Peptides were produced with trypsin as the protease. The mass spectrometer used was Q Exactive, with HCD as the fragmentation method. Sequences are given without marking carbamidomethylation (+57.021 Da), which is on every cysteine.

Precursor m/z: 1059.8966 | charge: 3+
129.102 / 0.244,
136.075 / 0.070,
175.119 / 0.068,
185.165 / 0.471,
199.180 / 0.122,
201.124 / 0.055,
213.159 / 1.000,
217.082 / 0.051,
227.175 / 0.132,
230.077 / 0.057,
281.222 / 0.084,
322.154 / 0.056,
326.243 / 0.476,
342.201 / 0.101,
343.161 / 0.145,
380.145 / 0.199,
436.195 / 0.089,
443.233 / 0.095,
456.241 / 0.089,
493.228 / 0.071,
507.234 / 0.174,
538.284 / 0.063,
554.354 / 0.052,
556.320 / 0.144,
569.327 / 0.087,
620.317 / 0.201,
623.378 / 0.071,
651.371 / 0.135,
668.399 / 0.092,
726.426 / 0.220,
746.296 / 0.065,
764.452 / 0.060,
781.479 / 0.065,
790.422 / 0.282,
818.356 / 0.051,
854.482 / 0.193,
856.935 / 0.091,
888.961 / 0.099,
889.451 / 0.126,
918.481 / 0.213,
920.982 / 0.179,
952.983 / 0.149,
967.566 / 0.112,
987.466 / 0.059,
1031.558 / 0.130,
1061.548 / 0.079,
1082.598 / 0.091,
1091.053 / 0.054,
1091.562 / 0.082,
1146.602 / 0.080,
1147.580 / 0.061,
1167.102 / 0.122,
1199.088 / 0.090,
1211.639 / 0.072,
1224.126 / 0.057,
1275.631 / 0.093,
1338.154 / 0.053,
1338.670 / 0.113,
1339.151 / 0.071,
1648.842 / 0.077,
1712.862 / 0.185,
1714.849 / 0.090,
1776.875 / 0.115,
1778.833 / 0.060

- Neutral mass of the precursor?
  Computed: 3176.668 Da. Method: (m/z − 1.00728) × 3.

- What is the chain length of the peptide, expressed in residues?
  28 residues in total.

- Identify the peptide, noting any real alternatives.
  * VLLLDNLSEYIKPGM[+15.9949]SIEDIQGIIANM[+15.9949]R | 0.90

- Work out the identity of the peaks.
  175.119: y1+ +R | 322.154: y2+ +M[+15.9949] | 436.195: y3+ +N | 507.234: y4+ +A | 620.317: y5+ +I | 790.422: y7+ +GI | 918.481: y8+ +Q | 1031.558: y9+ +I | 1275.631: y11+ +ED | 952.983: y17++ | 1091.053: y19++ +YI | 1199.088: y21++ +SE | 213.159: b2+ +VL | 326.243: b3+ +L | 554.354: b5+ +LD | 668.399: b6+ +N | 781.479: b7+ +L | 443.233: y4-CH4SO+ | 556.320: y5-CH4SO+ | 726.426: y7-CH4SO+ | 854.482: y8-CH4SO+ | 967.566: y9-CH4SO+ | 1082.598: y10-CH4SO+ | 1211.639: y11-CH4SO+ | 1712.862: y16-CH4SO+ | 920.982: y17-CH4SO++ | 651.371: b6-NH3+ | 764.452: b7-NH3+ | 185.165: a2+ | 199.180: internal-LL-CO | 201.124: internal-LS | 217.082: internal-SE | 227.175: internal-LL | 230.077: internal-DN | 342.201: internal-LLD | 343.161: internal-LDN | 380.145: internal-SEY | 493.228: internal-LSEY | 136.075: Imm-Y | 1091.562: y19++ isotope